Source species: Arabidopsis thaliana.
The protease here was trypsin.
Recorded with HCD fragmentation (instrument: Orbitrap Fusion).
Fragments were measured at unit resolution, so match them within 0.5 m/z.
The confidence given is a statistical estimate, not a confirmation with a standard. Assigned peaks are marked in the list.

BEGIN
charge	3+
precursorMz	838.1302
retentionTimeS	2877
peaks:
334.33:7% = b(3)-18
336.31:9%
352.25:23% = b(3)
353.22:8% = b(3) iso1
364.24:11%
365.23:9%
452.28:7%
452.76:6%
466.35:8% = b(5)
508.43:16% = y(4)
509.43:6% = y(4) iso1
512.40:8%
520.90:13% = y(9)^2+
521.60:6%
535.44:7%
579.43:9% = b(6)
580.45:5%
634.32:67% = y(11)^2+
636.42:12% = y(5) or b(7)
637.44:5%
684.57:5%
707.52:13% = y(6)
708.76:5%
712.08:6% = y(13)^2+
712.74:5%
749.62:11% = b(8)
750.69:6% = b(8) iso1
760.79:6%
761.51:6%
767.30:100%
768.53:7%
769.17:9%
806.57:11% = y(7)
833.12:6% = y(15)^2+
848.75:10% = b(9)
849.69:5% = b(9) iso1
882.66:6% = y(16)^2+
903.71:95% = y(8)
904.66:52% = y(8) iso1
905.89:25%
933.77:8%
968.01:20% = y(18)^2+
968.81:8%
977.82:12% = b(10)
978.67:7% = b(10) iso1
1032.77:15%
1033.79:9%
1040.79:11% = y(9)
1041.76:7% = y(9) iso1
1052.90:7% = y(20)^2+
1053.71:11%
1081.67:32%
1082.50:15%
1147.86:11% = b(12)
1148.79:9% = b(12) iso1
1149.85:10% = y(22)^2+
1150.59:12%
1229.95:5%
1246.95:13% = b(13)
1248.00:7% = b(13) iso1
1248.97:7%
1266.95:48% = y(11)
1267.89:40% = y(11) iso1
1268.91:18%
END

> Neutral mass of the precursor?
It comes to 2511.369 Da, via (m/z − 1.00728) × 3.

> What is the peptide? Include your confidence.
TIHGGIGLVELGVPEHPVAQPVHR
ID confidence: almost certain, 99%
Other contenders: none